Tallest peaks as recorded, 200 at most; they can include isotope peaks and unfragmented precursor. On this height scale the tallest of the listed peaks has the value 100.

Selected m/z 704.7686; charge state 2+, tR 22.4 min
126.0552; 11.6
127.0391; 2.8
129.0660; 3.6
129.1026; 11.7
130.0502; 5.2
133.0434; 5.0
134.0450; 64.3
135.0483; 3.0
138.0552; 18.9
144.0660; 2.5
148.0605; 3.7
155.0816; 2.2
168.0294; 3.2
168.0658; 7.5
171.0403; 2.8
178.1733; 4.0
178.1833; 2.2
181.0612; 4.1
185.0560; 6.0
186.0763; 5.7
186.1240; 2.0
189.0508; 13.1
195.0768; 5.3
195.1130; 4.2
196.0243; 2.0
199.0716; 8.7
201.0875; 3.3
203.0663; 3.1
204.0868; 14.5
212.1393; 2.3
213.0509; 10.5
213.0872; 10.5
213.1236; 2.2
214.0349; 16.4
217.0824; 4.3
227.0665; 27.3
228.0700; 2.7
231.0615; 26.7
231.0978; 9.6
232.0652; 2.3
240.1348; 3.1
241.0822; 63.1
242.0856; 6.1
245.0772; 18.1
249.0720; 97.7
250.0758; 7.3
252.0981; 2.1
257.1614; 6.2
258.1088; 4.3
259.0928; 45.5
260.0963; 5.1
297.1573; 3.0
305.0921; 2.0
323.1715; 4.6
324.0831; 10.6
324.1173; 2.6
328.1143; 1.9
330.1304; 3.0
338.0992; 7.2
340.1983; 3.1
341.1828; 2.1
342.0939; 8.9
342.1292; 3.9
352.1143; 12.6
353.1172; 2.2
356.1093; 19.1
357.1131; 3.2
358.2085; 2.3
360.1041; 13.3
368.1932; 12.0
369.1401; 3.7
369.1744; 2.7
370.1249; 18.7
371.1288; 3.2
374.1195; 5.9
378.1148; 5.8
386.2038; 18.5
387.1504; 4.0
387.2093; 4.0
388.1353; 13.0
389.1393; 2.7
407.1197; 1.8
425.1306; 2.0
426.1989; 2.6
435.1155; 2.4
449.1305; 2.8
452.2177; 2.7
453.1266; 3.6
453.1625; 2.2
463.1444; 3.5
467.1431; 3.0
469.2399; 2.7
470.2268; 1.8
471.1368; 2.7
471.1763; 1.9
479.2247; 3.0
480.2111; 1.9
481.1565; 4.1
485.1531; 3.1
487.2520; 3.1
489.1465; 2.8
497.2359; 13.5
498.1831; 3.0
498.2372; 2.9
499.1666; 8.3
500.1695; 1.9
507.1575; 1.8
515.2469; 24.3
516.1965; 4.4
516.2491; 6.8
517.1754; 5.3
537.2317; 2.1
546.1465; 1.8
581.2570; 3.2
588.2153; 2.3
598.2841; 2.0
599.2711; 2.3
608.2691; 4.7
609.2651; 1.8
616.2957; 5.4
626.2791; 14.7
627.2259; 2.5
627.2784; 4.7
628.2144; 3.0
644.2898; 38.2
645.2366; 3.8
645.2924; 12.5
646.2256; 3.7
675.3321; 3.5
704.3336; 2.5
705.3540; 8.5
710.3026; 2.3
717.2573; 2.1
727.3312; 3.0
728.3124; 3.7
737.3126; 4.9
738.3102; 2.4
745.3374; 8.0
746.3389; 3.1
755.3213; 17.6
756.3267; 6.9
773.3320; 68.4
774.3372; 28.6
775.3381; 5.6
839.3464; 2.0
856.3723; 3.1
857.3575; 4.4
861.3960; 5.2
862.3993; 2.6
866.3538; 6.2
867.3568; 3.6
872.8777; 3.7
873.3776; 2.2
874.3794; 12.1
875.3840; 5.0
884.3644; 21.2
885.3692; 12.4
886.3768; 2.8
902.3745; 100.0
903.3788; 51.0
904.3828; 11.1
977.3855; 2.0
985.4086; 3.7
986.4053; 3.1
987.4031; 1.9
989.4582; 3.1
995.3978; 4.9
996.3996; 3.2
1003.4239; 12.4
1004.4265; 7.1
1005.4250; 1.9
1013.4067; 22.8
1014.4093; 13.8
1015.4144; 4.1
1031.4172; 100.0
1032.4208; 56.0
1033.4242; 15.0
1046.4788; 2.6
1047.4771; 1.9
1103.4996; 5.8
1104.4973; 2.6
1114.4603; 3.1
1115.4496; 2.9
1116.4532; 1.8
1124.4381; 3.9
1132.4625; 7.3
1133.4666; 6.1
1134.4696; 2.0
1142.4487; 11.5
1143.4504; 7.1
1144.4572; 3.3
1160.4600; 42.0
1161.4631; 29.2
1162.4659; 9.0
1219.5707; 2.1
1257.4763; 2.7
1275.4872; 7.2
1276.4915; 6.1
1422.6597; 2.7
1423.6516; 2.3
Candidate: KGAEEEEEEEDD, 99%
Modified residues: none | Chemical formula: C54H81N13O31 | Mass error: +4.6 ppm | Share of listed intensity explained: 74% | Backbone bonds with an ion: 10 of 11 | Protein match: Dematin (Dmtn, Q9WV69) | Precursor neutral mass: 1407.523 Da | Peptide ends: one end was not made by the enzyme
Labelled peaks: 129.0660: internal GA | 134.0450: y1 | 135.0483: y1 13C | 186.1240: b2 | 201.0875: internal AE | 217.0824: internal ED-CO | 227.0665: internal ED-H2O | 228.0700: internal ED-H2O 13C | 231.0615: y2-H2O | 231.0978: internal EE-CO | 232.0652: y2-H2O 13C | 240.1348: b3-NH3 | 241.0822: internal EE-H2O | 242.0856: internal EE-H2O 13C | 245.0772: internal ED | 249.0720: y2 | 250.0758: y2 13C | 257.1614: b3 | 258.1088: internal GAE | 259.0928: internal EE | 260.0963: internal EE 13C | 330.1304: internal AEE | 356.1093: internal EED-H2O | 357.1131: internal EED-H2O 13C | 358.2085: a4 | 360.1041: y3-H2O | 368.1932: b4-H2O | 369.1744: b4-NH3 | 370.1249: internal EEE-H2O | 371.1288: internal EEE-H2O 13C | 374.1195: internal EED | 378.1148: y3 | 386.2038: b4 | 387.1504: internal GAEE | 387.2093: b4 13C | 388.1353: internal EEE | 389.1393: internal EEE 13C | 487.2520: a5 | 489.1465: y4-H2O | 497.2359: b5-H2O | 498.2372: b5-H2O 13C | 507.1575: y4 | 515.2469: b5 | 516.2491: b5 13C | 517.1754: internal EEEE | 616.2957: a6 | 626.2791: b6-H2O | 627.2784: b6-H2O 13C | 644.2898: b6 | 645.2924: b6 13C | 745.3374: a7 | 746.3389: a7 13C | 755.3213: b7-H2O | 756.3267: b7-H2O 13C | 773.3320: b7 | 774.3372: b7 13C | 775.3381: b7 13C2 | 874.3794: a8 | 875.3840: a8 13C | 884.3644: b8-H2O | 885.3692: b8-H2O 13C | 886.3768: b8-H2O 13C2 | 902.3745: b8 | 903.3788: b8 13C | 904.3828: b8 13C2 | 1003.4239: a9 | 1004.4265: a9 13C | 1005.4250: a9 13C2 | 1013.4067: b9-H2O | 1014.4093: b9-H2O 13C | 1015.4144: b9-H2O 13C2 | 1031.4172: b9 | 1032.4208: b9 13C | 1033.4242: b9 13C2 | 1132.4625: a10 | 1133.4666: a10 13C | 1134.4696: a10 13C2 | 1142.4487: b10-H2O | 1143.4504: b10-H2O 13C | 1144.4572: b10-H2O 13C2 | 1160.4600: b10 | 1161.4631: b10 13C | 1162.4659: b10 13C2 | 1257.4763: b11-H2O | 1275.4872: b11 | 1276.4915: b11 13C

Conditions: Sample details: organism: Mus musculus; material: brain; treatment: sialidase. For digestion, trypsin was used. Acquisition: HCD on Orbitrap Fusion Lumos.